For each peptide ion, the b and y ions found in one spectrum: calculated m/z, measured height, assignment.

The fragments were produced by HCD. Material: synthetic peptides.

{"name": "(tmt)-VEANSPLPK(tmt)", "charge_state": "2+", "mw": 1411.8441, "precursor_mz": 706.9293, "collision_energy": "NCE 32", "x": [473.328,940.530,683.465,730.393,458.281,329.239,643.361,1084.620,529.318,770.497,955.577,884.540,376.276,827.446,586.413], "intensity": [1.000,0.410,0.360,0.360,0.270,0.240,0.220,0.190,0.150,0.150,0.150,0.110,0.060,0.040,0.030], "ann": ["y2","b7","y4","b5","b2","b1","b4","y8","b3","y5","y7","y6","y1","b6","y3"]}

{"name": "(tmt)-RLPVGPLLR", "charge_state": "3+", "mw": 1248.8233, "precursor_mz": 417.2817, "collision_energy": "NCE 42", "x": [175.119,555.361,193.639,376.753,425.279,498.340,751.482,752.498,401.287,288.203,654.430,386.271,298.708,250.181,481.821,249.674,864.567,348.242,376.245,849.551,695.477,962.635], "intensity": [1.000,0.740,0.630,0.630,0.430,0.270,0.270,0.260,0.250,0.200,0.190,0.150,0.130,0.110,0.110,0.080,0.070,0.040,0.030,0.030,0.020,0.010], "ann": ["y1","y5","b1++","b5++","b6++","y4","y7","b5","y3","y2","y6","b1","b3++","b2++","b7++","y4++","y8","b4++","y7++","b6","b4","b7"]}

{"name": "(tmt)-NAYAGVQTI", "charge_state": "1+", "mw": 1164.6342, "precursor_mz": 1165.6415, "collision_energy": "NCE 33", "x": [706.372,578.314,805.441,649.351,415.250,933.499,344.213,1034.547,361.208,132.102], "intensity": [1.000,0.960,0.730,0.700,0.690,0.470,0.370,0.140,0.030,0.020], "ann": ["b5","b3","b6","b4","b2","b7","b1","b8","y3","y1"]}

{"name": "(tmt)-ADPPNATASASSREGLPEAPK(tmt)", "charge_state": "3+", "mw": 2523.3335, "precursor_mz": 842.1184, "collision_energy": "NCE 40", "x": [416.234,473.328,1055.061,770.461,301.207,544.366,376.276,1006.534,513.287,724.383,795.420,958.008,673.408,779.425,814.944,865.468,896.468,900.986,940.567,967.505,990.995,1054.537,1069.609,385.734,700.391,883.545,1125.574,1557.843,1628.880], "intensity": [1.000,0.340,0.310,0.180,0.140,0.100,0.090,0.090,0.040,0.030,0.030,0.030,0.020,0.020,0.020,0.020,0.020,0.020,0.020,0.020,0.020,0.020,0.020,0.010,0.010,0.010,0.010,0.010,0.010], "ann": ["b2","y2","y19++","y5","b1","y3","y1","y18++","b3","b5","b6","y17++","y4","y13++","y14++","y15++","b7","y16++","y7","b8","b18++","b9","y8","y5++","y11++","y6","b10","y13","y14"]}

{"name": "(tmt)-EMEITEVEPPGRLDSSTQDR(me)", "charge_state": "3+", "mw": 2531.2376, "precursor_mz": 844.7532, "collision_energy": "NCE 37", "x": [671.839,189.135,1190.581,962.470,619.296,707.332,732.380,359.213,1061.539,913.464,1172.562,833.428,785.895,620.300,957.482,623.313,935.443,490.253,1022.003,1087.523,799.408,822.359,900.940,1115.049,304.162,850.416], "intensity": [1.000,0.370,0.260,0.250,0.220,0.220,0.140,0.120,0.120,0.110,0.110,0.100,0.090,0.080,0.070,0.060,0.060,0.050,0.050,0.040,0.030,0.030,0.030,0.030,0.020,0.020], "ann": ["y12++","y1","b8","b6","b3","y6","b4","b1","b7","b14++","b19++","b5","y14++","y5","y17++","y11++","y8","b2","y18++","y19++","b12++","y7","y16++","b18++","y2","y15++"]}

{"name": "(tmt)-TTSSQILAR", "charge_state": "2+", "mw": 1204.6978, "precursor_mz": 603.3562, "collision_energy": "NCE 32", "x": [734.388,847.472,175.119,875.495,960.556,1031.593,331.218,774.447,606.330,519.298,432.266,687.415,246.156,359.240,600.383,472.324], "intensity": [1.000,0.730,0.670,0.380,0.380,0.310,0.210,0.180,0.160,0.130,0.090,0.090,0.070,0.050,0.050,0.040], "ann": ["b5","b6","y1","y8","b7","b8","b1","y7","b4","b3","b2","y6","y2","y3","y5","y4"]}

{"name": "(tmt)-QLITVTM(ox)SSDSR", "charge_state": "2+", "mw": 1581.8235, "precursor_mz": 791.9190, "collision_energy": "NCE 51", "x": [358.229,262.151,471.313,175.119,584.397,685.445,464.210,377.178,551.242,784.513], "intensity": [1.000,0.950,0.510,0.400,0.220,0.130,0.100,0.050,0.050,0.020], "ann": ["b1","y2","b2","y1","b3","b4","y4","y3","y5","b5"]}

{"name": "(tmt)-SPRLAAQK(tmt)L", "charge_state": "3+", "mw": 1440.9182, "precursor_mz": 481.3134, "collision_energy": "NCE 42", "x": [317.202,489.360,688.456,285.682,617.418,563.369,759.493,953.573,872.577,132.102,477.290,413.261,377.742,825.514,754.477], "intensity": [1.000,0.683,0.512,0.463,0.390,0.378,0.342,0.232,0.195,0.146,0.146,0.134,0.085,0.073,0.061], "ann": ["b1","y2","y4","b3++","y3","y8++","y5","b7","y6","y1","b7++","b6++","b5++","b6","b5"]}

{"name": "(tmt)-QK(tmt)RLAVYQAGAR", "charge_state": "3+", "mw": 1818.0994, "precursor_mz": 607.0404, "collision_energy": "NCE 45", "x": [175.119,723.453,659.424,787.483,577.892,835.442,528.358,948.526,665.337,358.229,374.215,436.298,764.405,303.178,246.156,502.273,758.972,492.840], "intensity": [1.000,0.300,0.240,0.210,0.180,0.180,0.170,0.170,0.150,0.130,0.130,0.100,0.100,0.090,0.060,0.060,0.050,0.040], "ann": ["y1","b8++","b7++","b10++","b6++","y8","b5++","y9","y6","b1","y4","b3++","y7","y3","y2","y5","b9++","b4++"]}